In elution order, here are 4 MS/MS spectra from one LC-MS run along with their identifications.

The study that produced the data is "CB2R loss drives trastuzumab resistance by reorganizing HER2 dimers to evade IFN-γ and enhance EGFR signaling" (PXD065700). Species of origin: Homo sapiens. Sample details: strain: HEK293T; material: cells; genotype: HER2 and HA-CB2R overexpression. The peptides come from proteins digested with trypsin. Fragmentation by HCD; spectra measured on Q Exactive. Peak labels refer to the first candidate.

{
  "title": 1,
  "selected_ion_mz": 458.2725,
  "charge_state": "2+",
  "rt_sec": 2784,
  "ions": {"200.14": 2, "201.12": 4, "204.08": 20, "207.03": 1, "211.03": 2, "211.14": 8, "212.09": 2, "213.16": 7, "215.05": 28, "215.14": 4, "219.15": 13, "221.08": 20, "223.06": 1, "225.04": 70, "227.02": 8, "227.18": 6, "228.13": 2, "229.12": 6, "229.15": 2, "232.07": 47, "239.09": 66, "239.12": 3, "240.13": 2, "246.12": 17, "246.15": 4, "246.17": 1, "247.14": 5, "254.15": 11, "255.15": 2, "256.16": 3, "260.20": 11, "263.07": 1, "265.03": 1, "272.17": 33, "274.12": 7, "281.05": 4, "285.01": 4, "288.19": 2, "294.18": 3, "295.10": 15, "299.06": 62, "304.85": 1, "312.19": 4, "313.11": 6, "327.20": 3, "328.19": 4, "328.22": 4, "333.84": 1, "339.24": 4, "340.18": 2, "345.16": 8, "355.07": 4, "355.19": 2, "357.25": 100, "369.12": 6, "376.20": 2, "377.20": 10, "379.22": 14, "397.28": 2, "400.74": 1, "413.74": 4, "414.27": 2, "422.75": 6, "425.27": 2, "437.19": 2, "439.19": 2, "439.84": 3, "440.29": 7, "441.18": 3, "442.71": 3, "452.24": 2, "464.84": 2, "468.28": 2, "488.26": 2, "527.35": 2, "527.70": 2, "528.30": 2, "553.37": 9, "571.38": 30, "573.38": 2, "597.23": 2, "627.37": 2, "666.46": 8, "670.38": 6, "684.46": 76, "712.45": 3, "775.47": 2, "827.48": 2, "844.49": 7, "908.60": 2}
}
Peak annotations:
* 260.20 = y2 +LK
* 357.25 = y3 +P
* 571.38 = y5 +LT
* 684.46 = y6 +L
* 844.49 = y7 +C[Carbamidomethyl]
* 422.75 = y7++
* 232.07 = b2 +AC[Carbamidomethyl]
* 345.16 = b3 +L
* 339.24 = y3-H2O
* 440.29 = y4-H2O
* 553.37 = y5-H2O
* 666.46 = y6-H2O
* 413.74 = y7-H2O++
* 204.08 = a2
* 294.18 = int. LTP-H2O
* 312.19 = int. LTP
* 328.22 = int. LLT
* 425.27 = int. LLTP
* 488.26 = int. C[Carbamidomethyl]LLT
Proposed sequence: AC[Carbamidomethyl]LLTPLK
ID confidence: 98%
Chemical formula: C41H74N10O11S | Protein's organism: Homo sapiens | Measured neutral mass: 914.530 Da | Cleavage: one end was not made by the enzyme

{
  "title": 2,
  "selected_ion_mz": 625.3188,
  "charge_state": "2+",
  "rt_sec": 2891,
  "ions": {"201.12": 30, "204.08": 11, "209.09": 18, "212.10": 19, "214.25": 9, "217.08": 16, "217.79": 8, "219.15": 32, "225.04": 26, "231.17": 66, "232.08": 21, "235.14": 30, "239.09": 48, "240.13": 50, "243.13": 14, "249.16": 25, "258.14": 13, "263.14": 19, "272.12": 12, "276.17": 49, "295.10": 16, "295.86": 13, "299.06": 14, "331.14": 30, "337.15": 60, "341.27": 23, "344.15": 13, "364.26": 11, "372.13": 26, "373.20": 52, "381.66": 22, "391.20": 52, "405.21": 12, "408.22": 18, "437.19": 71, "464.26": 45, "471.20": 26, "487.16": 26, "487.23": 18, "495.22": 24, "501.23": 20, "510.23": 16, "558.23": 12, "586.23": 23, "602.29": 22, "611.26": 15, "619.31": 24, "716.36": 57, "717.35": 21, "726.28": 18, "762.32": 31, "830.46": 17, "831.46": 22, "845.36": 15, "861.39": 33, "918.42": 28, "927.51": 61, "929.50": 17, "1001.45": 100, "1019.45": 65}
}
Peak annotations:
* 231.17 = y2 +VL
* 276.17 = b2 +FK
* 391.20 = b3 +D
* 602.29 = b5 +PN
* 762.32 = b6 +C[Carbamidomethyl]
* 381.66 = b6++
* 861.39 = b7 +V
* 918.42 = b8 +G
* 1019.45 = b9 +T
* 510.23 = b9++
* 1001.45 = b9-H2O
* 501.23 = b9-H2O++
* 240.13 = int. VGT-H2O
* 258.14 = int. VGT
* 372.13 = int. PNC[Carbamidomethyl]
* 471.20 = int. PNC[Carbamidomethyl]V
* 487.16 = int. DPNC[Carbamidomethyl]
Proposed sequence: FKDPNC[Carbamidomethyl]VGTVL
ID confidence: 99%
Chemical formula: C55H88N14O17S | Protein's organism: Homo sapiens | Measured neutral mass: 1248.623 Da | Cleavage: one end was not made by the enzyme

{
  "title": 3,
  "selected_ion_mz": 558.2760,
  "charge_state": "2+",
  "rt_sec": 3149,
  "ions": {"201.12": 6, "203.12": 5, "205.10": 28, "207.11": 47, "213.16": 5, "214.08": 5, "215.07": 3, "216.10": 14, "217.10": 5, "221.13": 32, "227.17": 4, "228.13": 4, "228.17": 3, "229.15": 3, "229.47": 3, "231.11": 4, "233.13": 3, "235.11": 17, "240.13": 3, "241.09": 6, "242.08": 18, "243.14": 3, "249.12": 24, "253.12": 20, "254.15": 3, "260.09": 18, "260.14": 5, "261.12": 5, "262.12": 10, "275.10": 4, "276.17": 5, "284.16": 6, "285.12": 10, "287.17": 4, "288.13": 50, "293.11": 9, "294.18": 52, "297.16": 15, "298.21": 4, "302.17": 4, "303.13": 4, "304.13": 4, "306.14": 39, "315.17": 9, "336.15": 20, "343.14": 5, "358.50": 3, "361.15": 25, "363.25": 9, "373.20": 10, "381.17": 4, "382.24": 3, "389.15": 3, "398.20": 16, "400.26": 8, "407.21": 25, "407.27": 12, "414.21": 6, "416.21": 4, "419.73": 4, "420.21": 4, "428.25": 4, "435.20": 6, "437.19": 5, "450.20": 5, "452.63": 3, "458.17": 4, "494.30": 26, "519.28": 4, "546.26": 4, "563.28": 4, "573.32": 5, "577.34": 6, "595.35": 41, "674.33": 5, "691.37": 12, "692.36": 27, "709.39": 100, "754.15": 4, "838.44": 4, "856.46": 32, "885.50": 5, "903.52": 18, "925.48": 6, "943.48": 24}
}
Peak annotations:
* 294.18 = y2 +FK
* 407.27 = y3 +L
* 494.30 = y4 +S
* 595.35 = y5 +T
* 709.39 = y6 +N
* 856.46 = y7 +F
* 943.48 = y8 +S
* 260.09 = b3 +GDS
* 276.17 = y2-H2O
* 577.34 = y5-H2O
* 691.37 = y6-H2O
* 692.36 = y6-NH3
* 838.44 = y7-H2O
* 419.73 = y7-H2O++
* 925.48 = y8-H2O
* 242.08 = b3-H2O
* 389.15 = b4-H2O
* 284.16 = int. TSL-H2O
* 285.12 = int. NTS-H2O
* 302.17 = int. TSL
* 303.13 = int. NTS
* 416.21 = int. NTSL
* 450.20 = int. SFNT
Proposed sequence: GDSFNTSLFK
ID confidence: 99%
Chemical formula: C50H74N12O17 | Measured neutral mass: 1114.537 Da | Cleavage: one end was not made by the enzyme

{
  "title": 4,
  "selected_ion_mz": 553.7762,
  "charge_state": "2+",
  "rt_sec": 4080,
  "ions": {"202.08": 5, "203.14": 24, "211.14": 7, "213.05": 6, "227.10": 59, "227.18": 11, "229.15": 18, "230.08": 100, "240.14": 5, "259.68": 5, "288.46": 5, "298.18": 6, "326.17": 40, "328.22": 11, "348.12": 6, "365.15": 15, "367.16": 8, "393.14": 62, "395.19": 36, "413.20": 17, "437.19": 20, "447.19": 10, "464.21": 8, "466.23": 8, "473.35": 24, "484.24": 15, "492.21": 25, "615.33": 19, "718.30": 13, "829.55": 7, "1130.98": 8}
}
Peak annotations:
* 203.14 = y2 +AL
* 615.33 = y6
* 230.08 = b2 +DN
* 393.14 = b3 +Y
* 492.21 = b4 +V
* 718.30 = b6 +PE
* 213.05 = b2-NH3
* 202.08 = a2
* 365.15 = a3
* 227.10 = int. PE
* 326.17 = int. VPE
* 413.20 = int. PEVS
* 484.24 = int. PEVSA
Proposed sequence: DNYVPEVSAL
ID confidence: 99%
Chemical formula: C49H75N11O18 | Protein's organism: Homo sapiens | Measured neutral mass: 1105.538 Da | Cleavage: one end was not made by the enzyme